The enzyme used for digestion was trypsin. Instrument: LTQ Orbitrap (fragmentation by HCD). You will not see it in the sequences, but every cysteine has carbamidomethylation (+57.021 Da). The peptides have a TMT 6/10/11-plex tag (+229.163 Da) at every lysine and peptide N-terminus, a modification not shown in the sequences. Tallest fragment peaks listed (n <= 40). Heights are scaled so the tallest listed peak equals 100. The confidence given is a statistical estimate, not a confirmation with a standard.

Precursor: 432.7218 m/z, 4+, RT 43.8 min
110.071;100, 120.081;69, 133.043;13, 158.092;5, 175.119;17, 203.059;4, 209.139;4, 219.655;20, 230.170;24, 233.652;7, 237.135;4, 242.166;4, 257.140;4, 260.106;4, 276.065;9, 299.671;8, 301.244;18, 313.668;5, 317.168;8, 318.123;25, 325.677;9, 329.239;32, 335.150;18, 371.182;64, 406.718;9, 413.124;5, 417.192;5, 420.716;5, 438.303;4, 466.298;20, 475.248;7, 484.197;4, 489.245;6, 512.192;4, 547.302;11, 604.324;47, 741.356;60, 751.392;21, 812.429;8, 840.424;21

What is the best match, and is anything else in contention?
VHCDVHFGLVCR (0.99)

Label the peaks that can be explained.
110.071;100 imm. H, 120.081;69 imm. F, 133.043;13 imm. C(cam), 158.092;5 y1-NH3+, 175.119;17 y1+, 203.059;4 ?, 209.139;4 VH-CO internal, 219.655;20 ?, 230.170;24 cleaved tag, 233.652;7 b2++, 237.135;4 VH internal, 242.166;4 ?, 257.140;4 ?, 260.106;4 VC internal, 276.065;9 CD internal, 299.671;8 ?, 301.244;18 a1+, 313.668;5 b3++, 317.168;8 ?, 318.123;25 y2-NH3+, 325.677;9 ?, 329.239;32 b1+, 335.150;18 y2+, 371.182;64 b4++, 406.718;9 ?, 413.124;5 HCD internal, 417.192;5 y3-NH3+, 420.716;5 b5++, 438.303;4 a2+, 466.298;20 b2+, 475.248;7 ?, 484.197;4 ?, 489.245;6 b6++, 512.192;4 HCDV internal, 547.302;11 y4+, 604.324;47 y5+, 741.356;60 b4+, 751.392;21 y6+, 812.429;8 a5+, 840.424;21 b5+

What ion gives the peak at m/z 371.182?
For m/z 371.182, the assignment is b4++: the first 4 residues (VHCD), charge 2+.

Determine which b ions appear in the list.
b1, b2, b3, b4, b5 and b6.